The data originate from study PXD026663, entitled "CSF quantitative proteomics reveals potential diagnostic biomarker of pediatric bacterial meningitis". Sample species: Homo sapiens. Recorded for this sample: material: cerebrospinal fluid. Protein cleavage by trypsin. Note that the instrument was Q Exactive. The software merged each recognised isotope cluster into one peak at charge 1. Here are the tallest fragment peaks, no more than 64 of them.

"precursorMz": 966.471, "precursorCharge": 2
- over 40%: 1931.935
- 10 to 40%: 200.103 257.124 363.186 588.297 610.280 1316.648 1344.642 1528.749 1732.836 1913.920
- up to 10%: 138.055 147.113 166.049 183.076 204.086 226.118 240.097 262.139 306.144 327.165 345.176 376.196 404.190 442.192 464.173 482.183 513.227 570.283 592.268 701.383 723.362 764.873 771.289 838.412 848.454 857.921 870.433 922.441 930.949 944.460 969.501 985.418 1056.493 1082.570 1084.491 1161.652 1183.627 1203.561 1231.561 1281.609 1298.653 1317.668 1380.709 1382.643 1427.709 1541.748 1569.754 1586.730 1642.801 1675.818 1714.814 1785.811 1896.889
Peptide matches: {"AQGFTEDTIVFLPQTDK with a sodium ion in place of a proton (+21.982 Da); the site is not settled": 0.90}
Protein: Prostaglandin-H2 D-isomerase (PTGDS, P41222); Residues: 169-185
Annotation: y1 147.113, b2-NH3 183.076, b2 200.103, int. PQ 226.118, b3-NH3 240.097, b3 257.124, y2 262.139, int. GFT 306.144, int. PQT 327.165, y3-H2O 345.176, y3 363.186, a4 376.196, b4 404.190, int. PQTD 442.192, y5-H2O 570.283, y5 588.297, y6 701.383, y13++ 764.873, b7 771.289, y14++ 838.412, y7 848.454, y15-H2O++ 857.921, y16-NH3++ 922.441, y16++ 930.949, b9 985.418, a10 1056.493, b10 1084.491, y10 1161.652, a11 1203.561, b11 1231.561, a12 1316.648, b12 1344.642, y12 1427.709, y13 1528.749, a14 1541.748, b14 1569.754, y14 1675.818, y15-H2O 1714.814, y15 1732.836, parent 1931.935